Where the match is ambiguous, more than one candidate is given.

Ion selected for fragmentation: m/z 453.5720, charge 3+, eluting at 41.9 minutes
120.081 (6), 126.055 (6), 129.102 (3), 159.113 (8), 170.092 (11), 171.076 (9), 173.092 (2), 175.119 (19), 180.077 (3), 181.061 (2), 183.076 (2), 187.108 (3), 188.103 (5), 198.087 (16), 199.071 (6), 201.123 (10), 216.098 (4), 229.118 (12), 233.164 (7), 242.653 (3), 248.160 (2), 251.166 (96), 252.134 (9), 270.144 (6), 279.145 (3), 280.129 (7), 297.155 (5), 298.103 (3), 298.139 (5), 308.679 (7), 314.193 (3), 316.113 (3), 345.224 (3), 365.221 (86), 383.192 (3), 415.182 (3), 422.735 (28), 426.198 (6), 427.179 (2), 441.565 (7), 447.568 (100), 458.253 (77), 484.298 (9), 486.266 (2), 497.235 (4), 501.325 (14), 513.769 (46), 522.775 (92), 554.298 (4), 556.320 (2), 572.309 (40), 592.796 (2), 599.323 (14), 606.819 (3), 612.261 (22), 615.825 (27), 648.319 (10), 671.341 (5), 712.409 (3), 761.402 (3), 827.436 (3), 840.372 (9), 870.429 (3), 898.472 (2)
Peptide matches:
* QSVRTPDDVVSR, 0.40
* anything else, 0.60
Ion assignments:
120.081 6 unassigned
126.055 6 unassigned
129.102 3 unassigned
159.113 8 int SV-CO
170.092 11 unassigned
171.076 9 unassigned
173.092 2 unassigned
175.119 19 y(1)
180.077 3 unassigned
181.061 2 unassigned
183.076 2 unassigned
187.108 3 int SV
188.103 5 a(2)
198.087 16 b(2)-H2O
199.071 6 b(2)-NH3
201.123 10 unassigned
216.098 4 b(2)
229.118 12 unassigned
233.164 7 unassigned
242.653 3 unassigned
248.160 2 unassigned
251.166 96 unassigned
252.134 9 unassigned
270.144 6 unassigned
279.145 3 unassigned
280.129 7 unassigned
297.155 5 b(3)-H2O
298.103 3 unassigned
298.139 5 b(3)-NH3
308.679 7 unassigned
314.193 3 unassigned
316.113 3 unassigned
345.224 3 unassigned
365.221 86 unassigned
383.192 3 unassigned
415.182 3 unassigned
422.735 28 unassigned
426.198 6 unassigned
427.179 2 int PDDV
441.565 7 unassigned
447.568 100 precursor-H2O^3+
458.253 77 unassigned
484.298 9 unassigned
486.266 2 unassigned
497.235 4 unassigned
501.325 14 unassigned
513.769 46 y(9)-H2O^2+
522.775 92 y(9)^2+
554.298 4 b(5)-H2O
556.320 2 unassigned
572.309 40 b(5)
592.796 2 b(11)^2+
599.323 14 unassigned
606.819 3 y(11)-H2O^2+
612.261 22 unassigned
615.825 27 y(11)^2+
648.319 10 unassigned
671.341 5 unassigned
712.409 3 unassigned
761.402 3 unassigned
827.436 3 unassigned
840.372 9 unassigned
870.429 3 y(8)-H2O
898.472 2 unassigned

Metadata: Proteins were cut into peptides with trypsin. Run on Q Exactive HF.